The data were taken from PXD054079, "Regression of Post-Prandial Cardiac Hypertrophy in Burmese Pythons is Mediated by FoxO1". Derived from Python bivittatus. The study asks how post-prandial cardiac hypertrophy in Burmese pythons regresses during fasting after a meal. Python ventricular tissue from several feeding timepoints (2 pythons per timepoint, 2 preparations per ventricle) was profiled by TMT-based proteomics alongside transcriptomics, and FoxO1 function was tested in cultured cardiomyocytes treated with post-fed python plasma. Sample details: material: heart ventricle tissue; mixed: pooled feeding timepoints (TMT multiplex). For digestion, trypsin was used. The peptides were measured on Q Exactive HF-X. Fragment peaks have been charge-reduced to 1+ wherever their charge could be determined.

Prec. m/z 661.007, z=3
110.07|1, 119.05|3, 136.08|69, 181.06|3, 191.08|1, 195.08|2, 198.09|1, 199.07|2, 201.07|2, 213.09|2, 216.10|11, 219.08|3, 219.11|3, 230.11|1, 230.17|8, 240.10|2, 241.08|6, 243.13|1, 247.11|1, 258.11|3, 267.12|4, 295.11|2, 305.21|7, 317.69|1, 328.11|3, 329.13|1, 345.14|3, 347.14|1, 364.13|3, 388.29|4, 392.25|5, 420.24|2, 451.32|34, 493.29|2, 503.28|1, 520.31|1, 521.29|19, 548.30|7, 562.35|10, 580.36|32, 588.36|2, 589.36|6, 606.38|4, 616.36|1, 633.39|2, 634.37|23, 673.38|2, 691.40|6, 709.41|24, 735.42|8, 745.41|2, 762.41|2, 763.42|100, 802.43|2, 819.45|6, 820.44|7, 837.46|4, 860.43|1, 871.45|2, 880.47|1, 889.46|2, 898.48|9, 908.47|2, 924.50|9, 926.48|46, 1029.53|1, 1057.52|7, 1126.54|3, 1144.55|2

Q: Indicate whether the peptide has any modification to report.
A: Yes. Present: a TMTpro tag on the N-terminus and a TMTpro tag on K11.

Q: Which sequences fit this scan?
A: [TMTpro]-SELEYMSQEEK[TMTpro]
Conf.: confident

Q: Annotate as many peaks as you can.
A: 136.08 -> Imm-Y; 191.08 -> int(MS-CO); 198.09 -> int(SQ-H2O); 201.07 -> int(MS-H2O); 216.10 -> int(SQ); 219.08 -> int(MS); 230.11 -> int(QE-CO); 240.10 -> int(QE-H2O); 243.13 -> int(EL); 258.11 -> int(QE); 267.12 -> int(YM-CO); 295.11 -> int(YM); 305.21 -> intact tag; 329.13 -> int(MSQ-H2O); 345.14 -> int(SQE); 347.14 -> int(MSQ); 392.25 -> b1; 451.32 -> y1; 493.29 -> a2; 503.28 -> b2-H2O; 521.29 -> b2; 562.35 -> y2-H2O; 580.36 -> y2; 606.38 -> a3; 616.36 -> b3-H2O; 634.37 -> b3; 691.40 -> y3-H2O; 709.41 -> y3; 735.42 -> a4; 745.41 -> b4-H2O; 763.42 -> b4; 819.45 -> y4-H2O; 820.44 -> y4-NH3; 837.46 -> y4; 898.48 -> a5; 908.47 -> b5-H2O; 924.50 -> y5; 926.48 -> b5; 1029.53 -> a6; 1057.52 -> b6; 1126.54 -> b7-H2O; 1144.55 -> b7

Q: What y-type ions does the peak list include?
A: y1, y2, y3, y4 and y5.